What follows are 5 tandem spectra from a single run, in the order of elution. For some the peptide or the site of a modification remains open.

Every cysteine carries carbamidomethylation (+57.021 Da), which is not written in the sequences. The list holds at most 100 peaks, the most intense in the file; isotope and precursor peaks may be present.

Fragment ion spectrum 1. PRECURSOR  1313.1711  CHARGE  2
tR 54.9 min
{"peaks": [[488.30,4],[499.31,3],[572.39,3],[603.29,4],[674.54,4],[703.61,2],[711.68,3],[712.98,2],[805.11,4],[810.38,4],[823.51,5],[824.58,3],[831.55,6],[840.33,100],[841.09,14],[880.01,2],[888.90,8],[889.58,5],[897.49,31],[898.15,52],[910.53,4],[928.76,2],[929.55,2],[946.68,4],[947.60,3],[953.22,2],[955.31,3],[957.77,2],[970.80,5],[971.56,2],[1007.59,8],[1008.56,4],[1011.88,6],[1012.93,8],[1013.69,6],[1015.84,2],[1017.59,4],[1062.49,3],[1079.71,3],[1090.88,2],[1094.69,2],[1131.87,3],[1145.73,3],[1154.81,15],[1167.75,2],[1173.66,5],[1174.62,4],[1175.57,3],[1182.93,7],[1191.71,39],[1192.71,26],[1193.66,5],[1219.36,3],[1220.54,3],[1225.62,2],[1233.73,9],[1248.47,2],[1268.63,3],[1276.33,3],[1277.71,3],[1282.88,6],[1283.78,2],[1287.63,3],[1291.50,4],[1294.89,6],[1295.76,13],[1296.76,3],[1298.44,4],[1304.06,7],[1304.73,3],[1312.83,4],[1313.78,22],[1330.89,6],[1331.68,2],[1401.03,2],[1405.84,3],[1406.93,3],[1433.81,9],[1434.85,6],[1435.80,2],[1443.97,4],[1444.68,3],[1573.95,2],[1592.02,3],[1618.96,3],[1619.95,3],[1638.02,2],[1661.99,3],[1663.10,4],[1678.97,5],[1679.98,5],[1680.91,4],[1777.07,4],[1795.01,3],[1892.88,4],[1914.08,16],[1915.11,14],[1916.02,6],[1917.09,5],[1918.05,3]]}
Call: MGELATLDDAFIRPSPSGGHLGGVAR isolated at M+1 [confident, 99%]
Modified residues: none
Intensity explained: 43%
Assigned peaks: 572.39 y6, 603.29 b6, 823.51 y9, 824.58 y9 13C, 831.55 b8, 840.33 y17(2+), 897.49 y18(2+), 910.53 y10, 1007.59 y11, 1008.56 y11 13C, 1017.59 b10, 1094.69 y12, 1173.66 y13-H2O, 1191.71 y13, 1192.71 y13 13C, 1277.71 b12, 1405.84 a13, 1433.81 b13, 1434.85 b13 13C, 1661.99 y17-NH3, 1663.10 y17-NH3 13C, 1678.97 y17, 1679.98 y17 13C, 1777.07 y18-NH3, 1916.02 b19, 1917.09 b19 13C

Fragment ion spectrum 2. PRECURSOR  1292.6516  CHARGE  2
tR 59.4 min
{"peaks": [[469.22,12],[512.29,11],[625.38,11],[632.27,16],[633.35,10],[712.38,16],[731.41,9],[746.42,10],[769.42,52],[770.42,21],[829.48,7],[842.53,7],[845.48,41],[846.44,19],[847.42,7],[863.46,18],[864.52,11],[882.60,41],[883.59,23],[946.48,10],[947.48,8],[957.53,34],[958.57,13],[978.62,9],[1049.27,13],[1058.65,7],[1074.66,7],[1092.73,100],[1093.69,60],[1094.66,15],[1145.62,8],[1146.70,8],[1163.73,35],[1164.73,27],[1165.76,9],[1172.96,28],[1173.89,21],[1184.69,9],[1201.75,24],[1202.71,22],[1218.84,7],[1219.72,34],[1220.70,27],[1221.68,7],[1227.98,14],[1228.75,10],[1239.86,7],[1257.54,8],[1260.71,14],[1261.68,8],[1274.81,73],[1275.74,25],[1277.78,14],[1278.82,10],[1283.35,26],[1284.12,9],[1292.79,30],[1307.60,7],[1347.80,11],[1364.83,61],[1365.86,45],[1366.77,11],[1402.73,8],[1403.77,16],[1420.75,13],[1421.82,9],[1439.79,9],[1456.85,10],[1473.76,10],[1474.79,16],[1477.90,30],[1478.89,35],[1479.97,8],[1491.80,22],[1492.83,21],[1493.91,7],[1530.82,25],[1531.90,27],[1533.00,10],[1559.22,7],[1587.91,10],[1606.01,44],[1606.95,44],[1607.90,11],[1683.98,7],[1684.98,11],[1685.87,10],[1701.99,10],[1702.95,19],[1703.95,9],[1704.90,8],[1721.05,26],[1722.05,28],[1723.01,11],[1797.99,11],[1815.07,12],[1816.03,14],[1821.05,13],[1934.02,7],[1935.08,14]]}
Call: ETQQYNVDKLSNAPILGSLYSDK isolated at M+1 [fairly confident, 90%]; else ETQQYNVDKLSN[Deamidated]APILGSLYSDK [doubtful, 5%]
The extra dalton could be deamidation or an isotope peak.
Modified residues: none
Intensity explained: 62%
Assigned peaks for the leading candidate: 469.22 b4-H2O, 512.29 y4, 625.38 y5, 712.38 y6, 746.42 b6-H2O, 769.42 y7, 770.42 y7 13C, 842.53 b15-H2O(2+), 845.48 b7-H2O, 863.46 b7, 882.60 y8, 883.59 y8 13C, 978.62 b8 or y9-NH3, 1049.27 y19(2+), 1074.66 y10-H2O, 1092.73 y10, 1093.69 y10 13C, 1163.73 y11, 1164.73 y11 13C, 1201.75 b10-H2O, 1218.84 y22-H2O(2+), 1219.72 b10, 1220.70 b10 13C, 1227.98 y22(2+), 1277.78 y12, 1278.82 y12 13C, 1283.35 prec-H2O(2+), 1347.80 y13-NH3, 1364.83 y13, 1365.86 y13 13C, 1402.73 b12-H2O, 1403.77 b12-NH3, 1420.75 b12, 1421.82 b12 13C, 1473.76 b13-H2O, 1474.79 b13-NH3, 1477.90 y14, 1491.80 b13, 1492.83 b13 13C, 1606.01 y15, 1606.95 y15 13C, 1683.98 b15-H2O, 1684.98 b15-NH3, 1685.87 b15-NH3 13C, 1701.99 b15, 1721.05 y16, 1722.05 y16 13C, 1797.99 b16-NH3, 1815.07 b16, 1816.03 b16 13C, 1934.02 y18

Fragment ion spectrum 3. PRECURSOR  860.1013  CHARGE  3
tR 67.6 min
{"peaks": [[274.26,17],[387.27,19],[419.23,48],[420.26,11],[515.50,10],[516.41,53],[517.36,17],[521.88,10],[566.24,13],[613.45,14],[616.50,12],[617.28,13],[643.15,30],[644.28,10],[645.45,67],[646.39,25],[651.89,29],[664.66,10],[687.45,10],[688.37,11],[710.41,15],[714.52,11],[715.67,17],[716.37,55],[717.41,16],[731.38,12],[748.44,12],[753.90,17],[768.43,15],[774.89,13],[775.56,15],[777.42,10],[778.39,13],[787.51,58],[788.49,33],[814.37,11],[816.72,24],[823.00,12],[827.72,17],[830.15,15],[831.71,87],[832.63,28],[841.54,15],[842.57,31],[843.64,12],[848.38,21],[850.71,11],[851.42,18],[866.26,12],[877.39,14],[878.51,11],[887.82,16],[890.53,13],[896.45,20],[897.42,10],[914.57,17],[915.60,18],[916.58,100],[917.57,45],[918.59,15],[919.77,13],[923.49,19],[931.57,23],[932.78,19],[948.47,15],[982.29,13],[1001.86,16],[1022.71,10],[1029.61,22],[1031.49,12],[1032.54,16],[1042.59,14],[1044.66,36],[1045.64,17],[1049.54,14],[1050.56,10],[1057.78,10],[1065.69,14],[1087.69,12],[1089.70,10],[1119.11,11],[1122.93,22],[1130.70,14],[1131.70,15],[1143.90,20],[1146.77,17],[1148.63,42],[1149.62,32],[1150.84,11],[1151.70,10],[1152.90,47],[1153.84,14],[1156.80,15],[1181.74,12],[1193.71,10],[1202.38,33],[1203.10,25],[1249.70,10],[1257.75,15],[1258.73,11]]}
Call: FTGSAGNLEATVTANNLEAAEEIVR isolated at M+1 [confident, 98%]
Modified residues: none
Intensity explained: 49%
Assigned peaks: 274.26 y2, 387.27 y3, 516.41 y4, 517.36 y4 13C, 645.45 y5, 646.39 y5 13C, 715.67 y13(2+), 716.37 y6, 717.41 y6 13C, 731.38 b8-NH3, 748.44 b8, 774.89 b16(2+), 787.51 y7, 788.49 y7 13C, 831.71 b17(2+), 877.39 b9, 915.60 y17(2+), 916.58 y8, 917.57 y8 13C, 931.57 b19(2+) or b10-NH3, 948.47 b10, 1029.61 y9, 1031.49 b21(2+) or b11-H2O, 1032.54 b11-NH3, 1049.54 b11, 1050.56 b11 13C, 1057.78 y20(2+), 1148.63 b12, 1149.62 b12 13C, 1152.90 b23(2+), 1202.38 b24(2+), 1249.70 b13, 1257.75 y11, 1258.73 y11 13C

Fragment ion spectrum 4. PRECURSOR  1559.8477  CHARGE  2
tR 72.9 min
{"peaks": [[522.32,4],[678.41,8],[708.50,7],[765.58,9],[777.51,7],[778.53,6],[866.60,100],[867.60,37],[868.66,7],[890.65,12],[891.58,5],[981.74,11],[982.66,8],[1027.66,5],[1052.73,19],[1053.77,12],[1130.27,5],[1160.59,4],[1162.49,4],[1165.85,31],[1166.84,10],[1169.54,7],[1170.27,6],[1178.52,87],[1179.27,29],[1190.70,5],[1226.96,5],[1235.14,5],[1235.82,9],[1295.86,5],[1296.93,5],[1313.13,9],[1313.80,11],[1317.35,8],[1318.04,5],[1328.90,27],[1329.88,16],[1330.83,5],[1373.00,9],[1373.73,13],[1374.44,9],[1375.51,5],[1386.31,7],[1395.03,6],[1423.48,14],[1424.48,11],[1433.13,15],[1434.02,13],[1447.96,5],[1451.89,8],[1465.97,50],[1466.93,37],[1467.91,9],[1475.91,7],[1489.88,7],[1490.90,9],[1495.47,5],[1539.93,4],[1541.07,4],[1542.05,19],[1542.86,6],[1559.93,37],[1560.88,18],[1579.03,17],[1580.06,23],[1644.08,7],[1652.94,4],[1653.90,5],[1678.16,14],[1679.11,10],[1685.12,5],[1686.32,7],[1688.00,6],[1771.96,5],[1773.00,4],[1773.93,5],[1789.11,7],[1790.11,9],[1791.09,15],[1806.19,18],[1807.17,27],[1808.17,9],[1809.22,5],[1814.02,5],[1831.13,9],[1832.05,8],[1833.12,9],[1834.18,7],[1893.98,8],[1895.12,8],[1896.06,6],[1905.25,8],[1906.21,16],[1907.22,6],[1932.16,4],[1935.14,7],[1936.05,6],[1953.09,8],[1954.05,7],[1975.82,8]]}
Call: ESLYGVNPPQQVQ[Deamidated]VIHYIADTGPLLPLR [tentative, 45%]; else ESLYGVNPPQ[Deamidated]QVQVIHYIADTGPLLPLR [doubtful, 15%]; else ESLYGVNPPQQ[Deamidated]VQVIHYIADTGPLLPLR [doubtful, 10%]; else ESLYGVN[Deamidated]PPQQVQVIHYIADTGPLLPLR [doubtful, 10%]
Assigned peaks for the leading candidate: 522.32 a5, 708.50 y6, 765.58 y7, 866.60 y8, 867.60 y8 13C, 981.74 y9, 982.66 y9 13C, 1052.73 y10, 1053.77 y10 13C, 1130.27 y20(2+), 1165.85 y11, 1166.84 y11 13C, 1178.52 y21(2+), 1235.82 y22(2+), 1295.86 b12-NH3, 1313.80 y24(2+), 1328.90 y12, 1329.88 y12 13C, 1447.96 y13-H2O, 1451.89 y26(2+), 1465.97 y13, 1466.93 y13 13C, 1495.47 y27(2+), 1579.03 y14, 1678.16 y15, 1679.11 y15 13C, 1789.11 y16-H2O, 1790.11 y16-NH3, 1791.09 b16, 1807.17 y16, 1808.17 y16 13C, 1906.21 y17, 1907.22 y17 13C

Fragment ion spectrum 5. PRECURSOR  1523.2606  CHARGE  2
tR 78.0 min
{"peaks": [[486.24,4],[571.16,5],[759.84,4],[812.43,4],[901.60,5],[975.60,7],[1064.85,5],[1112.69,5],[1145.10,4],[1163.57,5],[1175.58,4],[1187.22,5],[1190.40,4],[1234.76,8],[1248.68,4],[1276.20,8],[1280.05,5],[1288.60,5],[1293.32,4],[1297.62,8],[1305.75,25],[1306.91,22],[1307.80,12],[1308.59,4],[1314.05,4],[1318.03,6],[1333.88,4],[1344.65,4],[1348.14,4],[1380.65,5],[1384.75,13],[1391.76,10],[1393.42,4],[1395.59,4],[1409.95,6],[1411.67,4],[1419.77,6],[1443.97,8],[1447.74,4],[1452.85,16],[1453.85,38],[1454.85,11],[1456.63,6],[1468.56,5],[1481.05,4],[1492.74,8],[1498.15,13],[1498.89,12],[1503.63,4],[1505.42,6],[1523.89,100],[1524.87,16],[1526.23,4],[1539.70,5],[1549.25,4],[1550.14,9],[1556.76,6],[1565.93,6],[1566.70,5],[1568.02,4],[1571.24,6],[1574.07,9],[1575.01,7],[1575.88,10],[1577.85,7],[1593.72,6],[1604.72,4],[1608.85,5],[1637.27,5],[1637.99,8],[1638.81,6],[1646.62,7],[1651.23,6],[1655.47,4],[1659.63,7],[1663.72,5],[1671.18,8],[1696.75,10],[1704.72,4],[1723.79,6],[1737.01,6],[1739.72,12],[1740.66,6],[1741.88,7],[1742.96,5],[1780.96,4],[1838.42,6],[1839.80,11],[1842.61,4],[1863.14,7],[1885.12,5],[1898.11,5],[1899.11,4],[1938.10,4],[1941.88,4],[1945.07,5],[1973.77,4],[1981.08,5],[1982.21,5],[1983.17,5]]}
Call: ATLGN[Deamidated]MSPEYGSTVAIFPVDDVTLDYLR [tentative, 60%]
Assigned peaks: 571.16 b6-H2O, 1288.60 y11-NH3, 1305.75 y11, 1306.91 y11 13C, 1380.65 y25(2+), 1452.85 y12, 1565.93 y13, 1593.72 b16, 1723.79 b17-NH3, 1981.08 y18, 1982.21 y18 13C

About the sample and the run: Species: Cutibacterium granulosum DSM 20700. Digestion was done with trypsin. Which instrument and fragmentation? Orbitrap Fusion Lumos and CID. MS2 resolution: low (0.5 m/z tolerance).